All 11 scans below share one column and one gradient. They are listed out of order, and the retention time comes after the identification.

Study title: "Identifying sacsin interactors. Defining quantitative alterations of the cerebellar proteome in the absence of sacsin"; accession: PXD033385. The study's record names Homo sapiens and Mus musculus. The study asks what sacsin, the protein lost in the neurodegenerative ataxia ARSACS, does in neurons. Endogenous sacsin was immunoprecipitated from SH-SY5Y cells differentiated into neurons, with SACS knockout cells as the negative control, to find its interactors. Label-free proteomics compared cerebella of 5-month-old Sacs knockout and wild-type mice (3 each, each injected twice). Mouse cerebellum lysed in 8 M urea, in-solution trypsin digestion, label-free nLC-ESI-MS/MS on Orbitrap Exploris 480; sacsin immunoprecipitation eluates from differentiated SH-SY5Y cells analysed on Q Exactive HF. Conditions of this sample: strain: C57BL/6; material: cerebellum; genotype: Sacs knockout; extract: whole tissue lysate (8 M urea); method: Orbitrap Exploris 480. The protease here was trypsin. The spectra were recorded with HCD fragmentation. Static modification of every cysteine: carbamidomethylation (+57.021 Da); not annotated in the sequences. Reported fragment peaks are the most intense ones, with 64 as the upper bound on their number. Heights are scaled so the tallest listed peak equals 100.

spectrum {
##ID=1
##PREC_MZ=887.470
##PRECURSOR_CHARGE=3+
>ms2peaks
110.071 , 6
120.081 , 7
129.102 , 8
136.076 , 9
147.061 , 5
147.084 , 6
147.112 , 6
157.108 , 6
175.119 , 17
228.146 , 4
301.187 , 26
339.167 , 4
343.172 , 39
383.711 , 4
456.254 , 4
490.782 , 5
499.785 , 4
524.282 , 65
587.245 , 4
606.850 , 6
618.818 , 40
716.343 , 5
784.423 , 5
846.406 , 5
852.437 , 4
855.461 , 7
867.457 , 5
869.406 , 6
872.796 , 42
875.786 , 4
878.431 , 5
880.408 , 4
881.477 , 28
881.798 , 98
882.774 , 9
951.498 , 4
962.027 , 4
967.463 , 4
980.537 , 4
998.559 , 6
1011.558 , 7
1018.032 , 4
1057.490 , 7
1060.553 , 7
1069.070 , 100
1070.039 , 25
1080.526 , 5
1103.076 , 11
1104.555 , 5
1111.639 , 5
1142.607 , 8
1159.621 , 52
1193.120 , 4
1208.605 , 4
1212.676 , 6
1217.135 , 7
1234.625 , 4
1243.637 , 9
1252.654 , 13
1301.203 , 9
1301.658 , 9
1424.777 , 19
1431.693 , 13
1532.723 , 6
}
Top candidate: RADIGISALTITPDRENVVDFTTR - high
Marked peaks:
- y1, 175.119
- y4, 524.282
- y8, 951.498
- y9, 1080.526
- y10 2+, 618.818
- y18 2+, 1018.032
- y20 2+, 1103.076
- y21 2+, 1159.621
- y22 2+, 1217.135
- y23 2+, 1252.654
- b2, 228.146
- b3, 343.172
- b4, 456.254
- b8, 784.423
- b10, 998.559
- b10 2+, 499.785
- b11, 1111.639
- b12, 1212.676
- b12 2+, 606.850
- b14, 1424.777
- b16 2+, 855.461
- b18 2+, 962.027
- b19 2+, 1011.558
- b20 2+, 1069.070
- b21 2+, 1142.607
- b22 2+, 1193.120
- b23 2+, 1243.637
- y1-H2O, 157.108
- y12-NH3, 1431.693
- y12-NH3 2+, 716.343
- y13-NH3, 1532.723
- y22-NH3 2+, 1208.605
- b8-H2O 2+, 383.711
- b10-H2O, 980.537
- b10-H2O 2+, 490.782
- b20-NH3 2+, 1060.553
- b23-H2O 2+, 1234.625
- precursor-H2O 3+, 881.477
- precursor-NH3 3+, 881.798
- imm. F, 120.081
RT: 60.7 min

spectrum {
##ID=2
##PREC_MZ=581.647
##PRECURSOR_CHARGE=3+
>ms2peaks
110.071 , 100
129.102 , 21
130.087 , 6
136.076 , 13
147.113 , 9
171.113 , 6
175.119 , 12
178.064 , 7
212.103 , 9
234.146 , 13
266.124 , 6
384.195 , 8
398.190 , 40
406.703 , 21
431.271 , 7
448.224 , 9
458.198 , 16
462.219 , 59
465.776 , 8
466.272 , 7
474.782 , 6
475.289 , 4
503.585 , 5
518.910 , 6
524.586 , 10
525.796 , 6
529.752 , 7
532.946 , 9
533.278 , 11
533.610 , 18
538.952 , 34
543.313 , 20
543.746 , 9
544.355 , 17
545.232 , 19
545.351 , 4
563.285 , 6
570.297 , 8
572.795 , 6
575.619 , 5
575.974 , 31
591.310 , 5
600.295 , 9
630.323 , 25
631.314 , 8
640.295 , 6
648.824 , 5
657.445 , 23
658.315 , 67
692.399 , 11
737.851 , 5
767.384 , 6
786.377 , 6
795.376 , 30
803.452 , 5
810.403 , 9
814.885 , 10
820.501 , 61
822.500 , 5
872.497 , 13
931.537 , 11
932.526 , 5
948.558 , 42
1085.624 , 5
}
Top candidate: RDADSIHQYLLQRK - high
Marked peaks:
- y1, 147.113
- y3, 431.271
- y4, 544.355
- y5, 657.445
- y6, 820.501
- y7, 948.558
- y7 2+, 474.782
- y8, 1085.624
- y8 2+, 543.313
- b4, 458.198
- b5, 545.232
- b6, 658.315
- b7, 795.376
- b7 2+, 398.190
- b8 2+, 462.219
- b9 2+, 543.746
- b10 2+, 600.295
- y1-H2O, 129.102
- y1-NH3, 130.087
- y7-NH3, 931.537
- y7-NH3 2+, 466.272
- b6-H2O, 640.295
- a6, 630.323
- precursor-NH3 3+, 575.974
- int HQ, 266.124
- imm. H, 110.071
- imm. Y, 136.076
RT: 27.9 min

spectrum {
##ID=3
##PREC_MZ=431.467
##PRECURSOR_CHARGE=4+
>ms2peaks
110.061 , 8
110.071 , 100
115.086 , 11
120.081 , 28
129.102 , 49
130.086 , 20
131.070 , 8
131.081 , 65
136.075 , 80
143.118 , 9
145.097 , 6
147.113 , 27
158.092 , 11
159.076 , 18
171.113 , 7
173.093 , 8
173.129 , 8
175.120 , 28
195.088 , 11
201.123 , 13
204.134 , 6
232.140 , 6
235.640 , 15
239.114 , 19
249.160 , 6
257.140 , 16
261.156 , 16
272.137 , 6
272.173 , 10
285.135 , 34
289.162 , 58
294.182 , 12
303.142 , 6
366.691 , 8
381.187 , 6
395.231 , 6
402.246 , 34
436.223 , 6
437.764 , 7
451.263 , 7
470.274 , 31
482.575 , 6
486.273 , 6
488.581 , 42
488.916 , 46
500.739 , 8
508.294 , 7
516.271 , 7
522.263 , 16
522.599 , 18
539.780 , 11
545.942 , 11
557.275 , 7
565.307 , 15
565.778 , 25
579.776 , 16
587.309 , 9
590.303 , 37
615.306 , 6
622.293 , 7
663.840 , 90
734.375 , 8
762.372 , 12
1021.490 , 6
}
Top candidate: SATHFTGRYHYLGGR - high
Marked peaks:
- y1, 175.120
- y2, 232.140
- y3, 289.162
- y4, 402.246
- y5, 565.307
- y9 2+, 539.780
- y10 2+, 590.303
- y11 2+, 663.840
- y12 3+, 488.581
- y13 3+, 522.263
- y14 3+, 545.942
- b2, 159.076
- b9, 1021.490
- b10 2+, 579.776
- y1-NH3, 158.092
- y3-NH3, 272.137
- a2, 131.081
- int LG-CO, 143.118
- int AT-CO, 145.097
- int LG, 171.113
- int AT, 173.093
- int TH, 239.114
- int HF-CO, 257.140
- int HF, 285.135
- imm. H, 110.071
- imm. F, 120.081
- imm. Y, 136.075
- y12 3+ iso1, 488.916
- y13 3+ iso1, 522.599
RT: 23.8 min

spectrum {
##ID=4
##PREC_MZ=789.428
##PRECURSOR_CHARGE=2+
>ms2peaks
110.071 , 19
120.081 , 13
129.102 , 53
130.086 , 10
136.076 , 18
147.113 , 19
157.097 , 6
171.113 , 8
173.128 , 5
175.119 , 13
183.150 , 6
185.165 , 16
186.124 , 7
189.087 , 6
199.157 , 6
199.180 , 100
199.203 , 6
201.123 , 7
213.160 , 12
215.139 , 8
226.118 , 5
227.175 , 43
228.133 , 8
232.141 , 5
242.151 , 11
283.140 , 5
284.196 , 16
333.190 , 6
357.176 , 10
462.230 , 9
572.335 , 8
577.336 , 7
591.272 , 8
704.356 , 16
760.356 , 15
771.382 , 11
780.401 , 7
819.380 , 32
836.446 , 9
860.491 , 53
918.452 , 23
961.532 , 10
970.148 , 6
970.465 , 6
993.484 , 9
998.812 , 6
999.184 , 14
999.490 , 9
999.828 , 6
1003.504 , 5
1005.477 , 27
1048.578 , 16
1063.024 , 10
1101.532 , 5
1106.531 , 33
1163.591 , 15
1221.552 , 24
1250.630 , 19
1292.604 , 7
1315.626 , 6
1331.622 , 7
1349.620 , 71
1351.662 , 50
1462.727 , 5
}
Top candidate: LITSDSTPSVSLVMK - high
Marked peaks:
- y1, 147.113
- y5, 577.336
- y8, 860.491
- y9, 961.532
- y10, 1048.578
- y11, 1163.591
- y12, 1250.630
- y13, 1351.662
- b2, 227.175
- y1-H2O, 129.102
- y1-NH3, 130.086
- a2, 199.180
RT: 52.1 min

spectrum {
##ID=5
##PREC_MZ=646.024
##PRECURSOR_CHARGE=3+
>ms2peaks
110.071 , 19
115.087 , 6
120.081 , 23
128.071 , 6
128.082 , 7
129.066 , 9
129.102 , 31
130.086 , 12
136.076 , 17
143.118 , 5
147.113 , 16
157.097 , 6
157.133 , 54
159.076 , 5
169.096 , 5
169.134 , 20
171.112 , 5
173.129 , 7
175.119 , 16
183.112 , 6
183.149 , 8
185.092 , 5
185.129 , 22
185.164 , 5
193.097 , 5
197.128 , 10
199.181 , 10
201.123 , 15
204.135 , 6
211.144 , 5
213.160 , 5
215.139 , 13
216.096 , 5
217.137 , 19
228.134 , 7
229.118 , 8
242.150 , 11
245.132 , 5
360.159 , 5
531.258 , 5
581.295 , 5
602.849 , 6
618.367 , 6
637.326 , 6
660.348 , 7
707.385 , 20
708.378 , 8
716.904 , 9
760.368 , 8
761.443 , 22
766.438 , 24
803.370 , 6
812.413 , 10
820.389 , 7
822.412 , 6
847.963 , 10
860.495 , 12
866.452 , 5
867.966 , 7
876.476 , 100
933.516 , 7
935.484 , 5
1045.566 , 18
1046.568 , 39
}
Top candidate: ALGYVLDRIIDQRFEK - high
Marked peaks:
- y1, 147.113
- y5, 707.385
- y6, 822.412
- y7, 935.484
- y9 2+, 602.849
- y10 2+, 660.348
- y11 2+, 716.904
- y12 2+, 766.438
- y13 2+, 847.963
- y14 2+, 876.476
- b2, 185.129
- b3, 242.150
- y1-H2O, 129.102
- y1-NH3, 130.086
- y11-NH3 2+, 708.378
- y14-NH3 2+, 867.966
- a2, 157.133
- int LG-CO, 143.118
- int LG, 171.112
- int VL-CO, 185.164
- int LD-CO, 201.123
- int VL, 213.160
- int LD, 229.118
- imm. F, 120.081
- imm. Y, 136.076
RT: 64.9 min

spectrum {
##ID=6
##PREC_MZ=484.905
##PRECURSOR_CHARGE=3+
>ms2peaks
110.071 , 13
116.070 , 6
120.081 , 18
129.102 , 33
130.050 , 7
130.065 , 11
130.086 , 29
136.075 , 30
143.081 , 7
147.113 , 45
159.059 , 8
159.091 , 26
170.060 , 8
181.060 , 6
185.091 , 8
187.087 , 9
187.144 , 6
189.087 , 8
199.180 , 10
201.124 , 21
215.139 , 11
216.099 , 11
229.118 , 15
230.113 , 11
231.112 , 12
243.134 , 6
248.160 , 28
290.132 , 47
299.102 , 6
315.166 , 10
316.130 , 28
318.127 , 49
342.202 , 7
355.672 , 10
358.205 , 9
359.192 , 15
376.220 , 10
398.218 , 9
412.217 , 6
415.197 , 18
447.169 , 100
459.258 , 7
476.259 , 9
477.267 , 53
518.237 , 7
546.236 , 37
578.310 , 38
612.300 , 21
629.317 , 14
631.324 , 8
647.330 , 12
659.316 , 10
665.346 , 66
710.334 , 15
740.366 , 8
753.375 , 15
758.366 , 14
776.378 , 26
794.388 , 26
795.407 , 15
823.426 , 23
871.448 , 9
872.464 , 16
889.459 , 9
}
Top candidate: MWEVLESTTQTK - high
Marked peaks:
- y1, 147.113
- y2, 248.160
- y3, 376.220
- y4, 477.267
- y5, 578.310
- y6, 665.346
- y7, 794.388
- b2, 318.127
- b3, 447.169
- b4, 546.236
- b5, 659.316
- y1-H2O, 129.102
- y1-NH3, 130.086
- y2-NH3 2+, 116.070
- y3-H2O, 358.205
- y3-NH3, 359.192
- y4-H2O, 459.258
- y6-H2O, 647.330
- y7-H2O, 776.378
- y8-H2O, 889.459
- a2, 290.132
- a5, 631.324
- int ST, 189.087
- int EV-CO, 201.124
- int LE-CO, 215.139
- int EV, 229.118
- int TQ, 230.113
- int LE, 243.134
- int WE, 316.130
- int EVL, 342.202
- int WEV, 415.197
- imm. W, 159.091
RT: 51.4 min

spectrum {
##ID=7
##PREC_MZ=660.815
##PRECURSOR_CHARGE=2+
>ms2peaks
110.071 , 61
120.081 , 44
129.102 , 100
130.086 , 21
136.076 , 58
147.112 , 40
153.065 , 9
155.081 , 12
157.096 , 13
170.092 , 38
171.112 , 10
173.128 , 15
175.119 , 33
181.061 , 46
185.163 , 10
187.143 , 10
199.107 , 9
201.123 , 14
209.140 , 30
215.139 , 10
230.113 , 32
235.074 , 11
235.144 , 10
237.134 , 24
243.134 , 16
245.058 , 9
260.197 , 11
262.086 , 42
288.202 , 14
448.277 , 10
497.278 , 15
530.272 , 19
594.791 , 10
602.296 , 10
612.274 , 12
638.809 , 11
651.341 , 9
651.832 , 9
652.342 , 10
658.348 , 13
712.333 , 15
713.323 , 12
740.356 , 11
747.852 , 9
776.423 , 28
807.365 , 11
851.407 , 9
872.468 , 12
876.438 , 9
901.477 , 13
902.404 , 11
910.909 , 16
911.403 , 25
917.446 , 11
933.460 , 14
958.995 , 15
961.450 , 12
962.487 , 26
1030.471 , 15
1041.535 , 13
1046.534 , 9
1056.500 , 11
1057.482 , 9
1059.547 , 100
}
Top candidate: NM(ox)PWNVDTLSK - high
Marked peaks:
- y1, 147.112
- y4, 448.277
- y7, 776.423
- y8, 962.487
- y9, 1059.547
- y9 2+, 530.272
- b2, 262.086
- y1-H2O, 129.102
- y1-NH3, 130.086
- y9-H2O, 1041.535
- y10-H2O 2+, 594.791
- b2-NH3, 245.058
- int PWNVD, 612.274
- int PWNVDT, 713.323
RT: 43.1 min

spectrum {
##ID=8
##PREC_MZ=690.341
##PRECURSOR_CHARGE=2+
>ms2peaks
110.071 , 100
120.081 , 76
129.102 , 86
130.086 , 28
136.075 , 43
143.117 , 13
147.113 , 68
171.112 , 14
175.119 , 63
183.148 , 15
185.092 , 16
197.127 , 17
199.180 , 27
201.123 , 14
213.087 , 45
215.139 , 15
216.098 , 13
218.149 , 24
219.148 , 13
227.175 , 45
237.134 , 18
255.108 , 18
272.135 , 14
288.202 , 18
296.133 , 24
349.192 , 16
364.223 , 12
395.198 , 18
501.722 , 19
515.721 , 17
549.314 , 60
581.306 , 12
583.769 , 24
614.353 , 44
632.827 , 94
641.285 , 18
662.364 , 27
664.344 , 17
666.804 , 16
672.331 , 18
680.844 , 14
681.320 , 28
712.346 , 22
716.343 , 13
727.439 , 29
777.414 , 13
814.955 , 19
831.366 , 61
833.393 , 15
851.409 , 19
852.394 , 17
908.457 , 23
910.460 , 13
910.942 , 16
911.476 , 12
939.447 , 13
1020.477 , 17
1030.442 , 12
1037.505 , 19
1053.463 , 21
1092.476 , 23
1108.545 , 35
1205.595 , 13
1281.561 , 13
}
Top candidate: DRAEMIDFNIR - high
Marked peaks:
- y1, 175.119
- y2, 288.202
- y4, 549.314
- y5, 664.344
- y7, 908.457
- y8, 1037.505
- y9, 1108.545
- y10 2+, 632.827
- b2, 272.135
- b6, 716.343
- b7, 831.366
- b9, 1092.476
- y8-NH3, 1020.477
- b2-NH3, 255.108
- imm. F, 120.081
RT: 48.6 min

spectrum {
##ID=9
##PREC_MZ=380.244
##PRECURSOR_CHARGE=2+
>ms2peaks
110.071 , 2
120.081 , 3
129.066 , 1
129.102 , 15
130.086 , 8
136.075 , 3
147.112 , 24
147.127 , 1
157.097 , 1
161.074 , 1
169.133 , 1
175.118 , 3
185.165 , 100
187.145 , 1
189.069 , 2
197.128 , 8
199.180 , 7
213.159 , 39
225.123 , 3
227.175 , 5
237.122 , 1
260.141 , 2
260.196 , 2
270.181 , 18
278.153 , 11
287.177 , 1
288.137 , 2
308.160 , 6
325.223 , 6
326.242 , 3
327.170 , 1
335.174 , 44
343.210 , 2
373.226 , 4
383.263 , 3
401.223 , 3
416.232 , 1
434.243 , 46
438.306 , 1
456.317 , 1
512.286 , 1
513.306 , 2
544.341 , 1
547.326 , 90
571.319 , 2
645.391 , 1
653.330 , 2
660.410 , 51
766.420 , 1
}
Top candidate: VLIVGMK - high
Marked peaks:
- y1, 147.112
- y2, 278.153
- y3, 335.174
- y4, 434.243
- y5, 547.326
- y6, 660.410
- b2, 213.159
- b3, 326.242
- y1-H2O, 129.102
- y1-NH3, 130.086
- y2-H2O, 260.141
- y4-H2O, 416.232
- a2, 185.165
- int VG, 157.097
- int GM-CO, 161.074
- int GM, 189.069
- int LI-CO, 199.180
- int LI, 227.175
- int IVG, 270.181
- int VGM, 288.137
- int LIVG, 383.263
- int IVGM, 401.223
RT: 36.8 min

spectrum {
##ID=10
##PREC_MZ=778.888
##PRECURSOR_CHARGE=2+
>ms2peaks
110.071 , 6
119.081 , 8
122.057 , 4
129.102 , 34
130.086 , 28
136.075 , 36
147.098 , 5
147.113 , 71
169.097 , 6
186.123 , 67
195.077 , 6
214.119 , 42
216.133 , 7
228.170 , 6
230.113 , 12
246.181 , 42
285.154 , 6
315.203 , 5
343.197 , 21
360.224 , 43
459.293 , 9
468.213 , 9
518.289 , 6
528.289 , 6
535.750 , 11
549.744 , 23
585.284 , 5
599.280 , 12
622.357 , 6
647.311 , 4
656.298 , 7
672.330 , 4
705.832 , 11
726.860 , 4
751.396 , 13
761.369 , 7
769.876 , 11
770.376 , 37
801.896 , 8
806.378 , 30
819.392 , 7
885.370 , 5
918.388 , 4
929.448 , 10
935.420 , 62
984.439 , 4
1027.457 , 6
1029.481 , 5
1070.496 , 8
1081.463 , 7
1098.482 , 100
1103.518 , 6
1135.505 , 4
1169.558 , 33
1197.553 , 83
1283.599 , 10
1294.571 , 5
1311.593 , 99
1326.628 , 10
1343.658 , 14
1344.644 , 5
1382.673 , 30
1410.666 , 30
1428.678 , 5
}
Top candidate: NVASRYDEYVNVK - high
Marked peaks:
- y1, 147.113
- y2, 246.181
- y3, 360.224
- y4, 459.293
- y5, 622.357
- y6, 751.396
- y8, 1029.481
- y11, 1343.658
- y11 2+, 672.330
- b2, 214.119
- b3, 285.154
- b5, 528.289
- b7, 806.378
- b8, 935.420
- b8 2+, 468.213
- b9, 1098.482
- b9 2+, 549.744
- b10, 1197.553
- b10 2+, 599.280
- b11, 1311.593
- b11 2+, 656.298
- b12, 1410.666
- b12 2+, 705.832
- y1-H2O, 129.102
- y1-NH3, 130.086
- y2-H2O, 228.170
- y3-NH3, 343.197
- y11-NH3, 1326.628
- b8-NH3, 918.388
- b9-NH3, 1081.463
- b11-NH3, 1294.571
- a2, 186.123
- a9, 1070.496
- a10, 1169.558
- a11, 1283.599
- a12, 1382.673
- precursor-H2O 2+, 769.876
- precursor-NH3 2+, 770.376
- imm. Y, 136.075
RT: 32.6 min

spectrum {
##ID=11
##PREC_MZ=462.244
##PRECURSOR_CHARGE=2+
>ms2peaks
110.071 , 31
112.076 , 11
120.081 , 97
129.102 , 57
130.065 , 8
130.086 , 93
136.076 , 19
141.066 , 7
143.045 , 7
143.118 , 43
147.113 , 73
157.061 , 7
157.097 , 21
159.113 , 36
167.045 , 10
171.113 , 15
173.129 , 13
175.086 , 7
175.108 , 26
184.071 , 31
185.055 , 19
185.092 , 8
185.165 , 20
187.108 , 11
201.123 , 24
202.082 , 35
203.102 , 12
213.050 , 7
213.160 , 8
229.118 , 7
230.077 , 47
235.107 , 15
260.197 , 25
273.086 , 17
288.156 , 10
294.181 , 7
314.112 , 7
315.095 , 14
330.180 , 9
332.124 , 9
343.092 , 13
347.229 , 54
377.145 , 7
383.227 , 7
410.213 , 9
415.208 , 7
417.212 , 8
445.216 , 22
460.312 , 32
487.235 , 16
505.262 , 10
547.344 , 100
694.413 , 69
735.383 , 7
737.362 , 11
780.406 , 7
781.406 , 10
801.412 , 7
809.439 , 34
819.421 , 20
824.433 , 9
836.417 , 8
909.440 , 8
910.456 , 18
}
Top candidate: NDFSLSLK - high
Marked peaks:
- y1, 147.113
- y2, 260.197
- y3, 347.229
- y4, 460.312
- y5, 547.344
- y6, 694.413
- y7, 809.439
- b2, 230.077
- b3, 377.145
- y1-H2O, 129.102
- y1-NH3, 130.086
- b2-NH3, 213.050
- a2, 202.082
- int SL-CO, 173.129
- int SL, 201.123
- int FS, 235.107
- int SLS, 288.156
- imm. F, 120.081
RT: 44.7 min